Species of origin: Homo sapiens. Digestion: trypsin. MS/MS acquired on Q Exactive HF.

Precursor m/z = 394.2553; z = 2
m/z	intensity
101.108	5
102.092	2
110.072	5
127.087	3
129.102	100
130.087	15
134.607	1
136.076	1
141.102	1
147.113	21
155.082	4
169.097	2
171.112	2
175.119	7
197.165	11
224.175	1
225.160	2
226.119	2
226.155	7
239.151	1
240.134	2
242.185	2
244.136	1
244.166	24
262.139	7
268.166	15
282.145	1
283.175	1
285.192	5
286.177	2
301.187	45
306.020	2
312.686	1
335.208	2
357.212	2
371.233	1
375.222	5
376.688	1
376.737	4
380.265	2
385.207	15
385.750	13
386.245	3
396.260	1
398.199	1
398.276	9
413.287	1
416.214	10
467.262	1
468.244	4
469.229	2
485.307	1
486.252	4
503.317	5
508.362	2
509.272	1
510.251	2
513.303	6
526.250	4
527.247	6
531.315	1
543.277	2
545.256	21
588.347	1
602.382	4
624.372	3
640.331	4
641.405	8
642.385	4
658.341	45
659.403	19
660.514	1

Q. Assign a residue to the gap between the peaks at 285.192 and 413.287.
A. Here the gap is 128.095, a match for lysine (K) with its residue mass of 128.095.

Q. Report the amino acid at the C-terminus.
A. Residue: lysine (K).

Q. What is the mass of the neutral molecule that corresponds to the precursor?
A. 786.496 Da; that is (m/z − 1.00728) times 2.

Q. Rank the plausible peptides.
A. KGVKIDK (99%)

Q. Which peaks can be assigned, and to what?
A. 101.108: a1 | 129.102: y1-H2O | 130.087: y1-NH3 | 147.113: y1 | 169.097: b2-NH3 | 262.139: y2 | 268.166: b3-NH3 | 285.192: b3 | 312.686: b6-NH3²⁺ | 357.212: y3-H2O | 375.222: y3 | 396.260: b4-NH3 | 398.276: internal GVKI | 413.287: b4 | 485.307: y4-H2O | 503.317: y4 | 508.362: b5-H2O | 602.382: y5 | 624.372: b6-NH3 | 641.405: b6 | 642.385: y6-NH3 | 659.403: y6

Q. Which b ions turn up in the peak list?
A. b3, b4 and b6.

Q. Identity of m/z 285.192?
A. The ion b3 gives the peak at m/z 285.192; it corresponds to the first 3 residues (KGV), charge 1+.